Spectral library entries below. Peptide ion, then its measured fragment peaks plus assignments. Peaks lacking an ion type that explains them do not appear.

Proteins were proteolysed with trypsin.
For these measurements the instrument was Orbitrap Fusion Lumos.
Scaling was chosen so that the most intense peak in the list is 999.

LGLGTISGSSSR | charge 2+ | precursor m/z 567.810
mass=143.12;height=115 <a2>
mass=171.11;height=179 <b2>
mass=187.14;height=575 <internal TI-CO>
mass=215.14;height=118 <internal TI>
mass=388.70;height=89 <y8-H2O(2+)>
mass=417.21;height=72 <y9-H2O(2+)>
mass=424.26;height=176 <b5-H2O>
mass=493.23;height=269 <y5>
mass=502.26;height=74 <y11-H2O(2+)>
mass=580.27;height=984 <y6>
mass=693.35;height=664 <y7>
mass=794.39;height=392 <y8>
mass=833.41;height=207 <y9-H2O>
mass=851.42;height=999 <y9>
mass=964.49;height=73 <y10>
mass=1021.52;height=253 <y11>
Reliability: 0.99

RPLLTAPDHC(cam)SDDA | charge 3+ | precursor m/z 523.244
mass=110.07;height=191 <Imm-H>
mass=205.08;height=210 <y2>
mass=367.24;height=219 <b3>
mass=480.33;height=303 <b4>
mass=563.36;height=169 <b5-H2O>
mass=581.38;height=318 <b5>
mass=624.42;height=266 <a6>
mass=652.41;height=496 <b6>
mass=712.24;height=107 <internal PDHC(cam)SD>
mass=864.49;height=416 <b8>
mass=898.30;height=251 <y8-H2O>
mass=916.31;height=248 <y8>
mass=1001.55;height=171 <b9>
mass=1345.63;height=110 <b12-H2O>
mass=1363.64;height=530 <b12>
mass=1460.66;height=206 <b13-H2O>
mass=1478.67;height=999 <b13>
Reliability: 0.99

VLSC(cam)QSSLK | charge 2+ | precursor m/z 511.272
mass=129.10;height=35 <y1-H2O>
mass=130.09;height=15 <y1-NH3>
mass=147.11;height=40 <y1>
mass=173.13;height=20 <internal LS-CO>
mass=185.16;height=467 <a2>
mass=201.12;height=17 <internal LS>
mass=213.16;height=130 <b2>
mass=248.07;height=33 <internal SC(cam)>
mass=260.20;height=16 <y2>
mass=300.19;height=14 <b3>
mass=347.23;height=43 <y3>
mass=361.68;height=29 <y6(2+)>
mass=376.13;height=20 <internal SC(cam)Q>
mass=434.26;height=70 <y4>
mass=461.74;height=24 <y8(2+)>
mass=463.16;height=27 <internal SC(cam)QS>
mass=502.26;height=30 <precursor-H2O(2+)>
mass=544.31;height=13 <y5-H2O>
mass=545.29;height=33 <y5-NH3>
mass=562.32;height=78 <y5>
mass=722.35;height=111 <y6>
mass=791.37;height=30 <y7-H2O>
mass=792.36;height=20 <y7-NH3>
mass=809.38;height=999 <y7>
mass=904.46;height=69 <y8-H2O>
mass=922.47;height=188 <y8>
Reliability: 0.99

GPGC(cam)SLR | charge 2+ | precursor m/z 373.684
mass=127.09;height=389 <a2>
mass=155.08;height=144 <b2>
mass=158.09;height=62 <y1-NH3>
mass=175.12;height=294 <y1>
mass=212.10;height=40 <b3>
mass=271.17;height=43 <y2-NH3>
mass=288.20;height=24 <y2>
mass=305.09;height=33 <internal GC(cam)S>
mass=358.21;height=42 <y3-NH3>
mass=518.24;height=22 <y4-NH3>
mass=535.26;height=177 <y4>
mass=575.26;height=44 <y5-NH3>
mass=592.29;height=999 <y5>
mass=689.34;height=198 <y6>
Reliability: 0.95

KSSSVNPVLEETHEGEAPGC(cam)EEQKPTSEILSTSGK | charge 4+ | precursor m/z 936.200
mass=110.07;height=125 <Imm-H>
mass=129.10;height=513 <y1-H2O>
mass=204.13;height=99 <y2>
mass=291.17;height=124 <y3>
mass=315.11;height=59 <internal PGC(cam)>
mass=392.21;height=115 <y4>
mass=415.18;height=95 <internal PTSE>
mass=444.15;height=65 <internal PGC(cam)E>
mass=479.24;height=234 <y5>
mass=489.26;height=73 <b5>
mass=528.27;height=86 <internal PTSEI>
mass=573.20;height=96 <internal PGC(cam)EE>
mass=586.29;height=93 <b6-NH3>
mass=592.33;height=168 <y6>
mass=603.31;height=158 <b6>
mass=701.25;height=113 <internal PGC(cam)EEQ>
mass=799.42;height=83 <b8>
mass=912.52;height=62 <b9>
mass=921.49;height=93 <y9>
mass=1022.54;height=88 <y10>
mass=1101.58;height=65 <y11-H2O>
mass=1119.58;height=999 <y11>
mass=1247.69;height=83 <y12>
mass=1253.63;height=57 <b12-H2O>
mass=1594.77;height=59 <b15>
mass=1723.81;height=238 <b16>
mass=1794.85;height=406 <b17>
mass=1947.93;height=392 <y18>
mass=2018.95;height=130 <y19>
mass=2205.03;height=84 <y21>
mass=2334.06;height=77 <y22>
Reliability: 0.99